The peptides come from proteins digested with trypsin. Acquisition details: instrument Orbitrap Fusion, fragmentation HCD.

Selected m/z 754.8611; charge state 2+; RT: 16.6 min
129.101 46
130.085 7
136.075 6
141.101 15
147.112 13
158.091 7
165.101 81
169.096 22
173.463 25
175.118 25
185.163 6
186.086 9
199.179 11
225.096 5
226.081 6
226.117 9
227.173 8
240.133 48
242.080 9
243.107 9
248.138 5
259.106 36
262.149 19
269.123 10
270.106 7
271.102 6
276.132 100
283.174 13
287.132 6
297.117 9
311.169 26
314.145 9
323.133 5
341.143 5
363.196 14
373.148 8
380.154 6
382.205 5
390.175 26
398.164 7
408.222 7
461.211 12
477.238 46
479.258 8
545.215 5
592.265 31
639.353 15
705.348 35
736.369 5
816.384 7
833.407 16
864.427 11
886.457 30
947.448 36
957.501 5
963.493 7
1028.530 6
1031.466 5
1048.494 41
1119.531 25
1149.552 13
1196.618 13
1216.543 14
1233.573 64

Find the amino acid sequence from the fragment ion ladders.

The precursor is at m/z 754.8611, its charge is 2+, and its neutral mass is 1507.708 Da.

y ions in order from the C-terminus, measured from water plus a proton (19.018):
y1 175.118: +156.100 = R
y2 262.149: +87.031 = S
y3 363.196: +101.047 = T
y4 477.238: +114.042 = N
y5 592.265: +115.027 = D
y6 705.348: +113.083 = L/I
y7 833.407: +128.059 = Q
y8 947.448: +114.041 = N
y9 1048.494: +101.046 = T
y10 1119.531: +71.037 = A
y11 1233.573: +114.042 = N
MH+ exceeds the last y ion by 275.14, corresponding to tentatively F + Q, or K + M(+15.99), order unknown

The b-ion series, read from the N-terminus, with a start of 1.007 (one proton):
b2 276.132: +275.125 = tentatively F + Q, or K + M(+15.99), order unknown
b3 390.175: +114.043 = N
b4 461.211: +71.036 = A

These steps get as far as {275.125}NATNQLDNTSR, leaving the gaps open. L is written for L/I.

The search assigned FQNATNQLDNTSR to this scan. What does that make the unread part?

Gap 275.125 -> FQ (275.127)
Peptide mass: 1507.702 Da (calculated).

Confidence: very strong
Fragment assignments: [(175.118, "y(1) +R"), (262.149, "y(2) +S"), (363.196, "y(3) +T"), (477.238, "y(4) +N"), (592.265, "y(5) +D"), (705.348, "y(6) +L"), (833.407, "y(7) +Q"), (947.448, "y(8) +N"), (1048.494, "y(9) +T"), (1119.531, "y(10) +A"), (1233.573, "y(11) +N"), (276.132, "b(2) +FQ"), (390.175, "b(3) +N"), (461.211, "b(4) +A"), (158.091, "y(1)-NH3"), (816.384, "y(7)-NH3"), (1031.466, "y(9)-NH3"), (1216.543, "y(11)-NH3"), (259.106, "b(2)-NH3"), (373.148, "b(3)-NH3"), (248.138, "a(2)"), (186.086, "NA internal"), (243.107, "QN internal"), (269.123, "NAT-H2O internal"), (287.132, "NAT internal"), (314.145, "QNA internal")]